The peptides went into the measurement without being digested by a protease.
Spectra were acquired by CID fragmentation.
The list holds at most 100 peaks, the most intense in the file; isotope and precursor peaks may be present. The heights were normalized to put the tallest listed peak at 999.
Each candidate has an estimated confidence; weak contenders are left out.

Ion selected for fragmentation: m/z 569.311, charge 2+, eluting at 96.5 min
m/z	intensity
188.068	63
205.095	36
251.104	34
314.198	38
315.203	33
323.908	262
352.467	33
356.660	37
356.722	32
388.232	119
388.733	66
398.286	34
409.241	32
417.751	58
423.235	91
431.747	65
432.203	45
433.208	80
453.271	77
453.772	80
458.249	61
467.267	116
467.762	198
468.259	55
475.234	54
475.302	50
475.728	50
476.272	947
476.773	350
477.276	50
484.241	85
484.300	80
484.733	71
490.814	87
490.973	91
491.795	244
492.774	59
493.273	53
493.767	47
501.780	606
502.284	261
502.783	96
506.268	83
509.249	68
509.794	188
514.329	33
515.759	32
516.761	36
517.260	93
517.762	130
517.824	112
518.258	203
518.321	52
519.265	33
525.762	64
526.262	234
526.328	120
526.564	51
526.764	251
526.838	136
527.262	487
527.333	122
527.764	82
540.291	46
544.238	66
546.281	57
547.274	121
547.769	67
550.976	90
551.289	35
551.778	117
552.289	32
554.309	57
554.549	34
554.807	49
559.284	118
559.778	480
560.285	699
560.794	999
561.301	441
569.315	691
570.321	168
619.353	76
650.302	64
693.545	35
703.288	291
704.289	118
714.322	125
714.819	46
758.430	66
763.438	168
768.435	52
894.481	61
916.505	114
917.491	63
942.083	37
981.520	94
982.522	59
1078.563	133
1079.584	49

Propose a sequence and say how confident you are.
#1 RSYVLRSAW [almost certain, 99%]

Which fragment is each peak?
- y1, 205.095
- b6++, 388.232
- b6++ isotope, 388.733
- b7-NH3++, 423.235
- b7++, 431.747
- b8++, 467.267
- b4, 506.268
- p-NH3++, 560.794
- p-NH3++ isotope, 561.301
- b5, 619.353
- b6-NH3, 758.430
- y7, 894.481
- b8-NH3, 916.505
- y8, 981.520
- y8 isotope, 982.522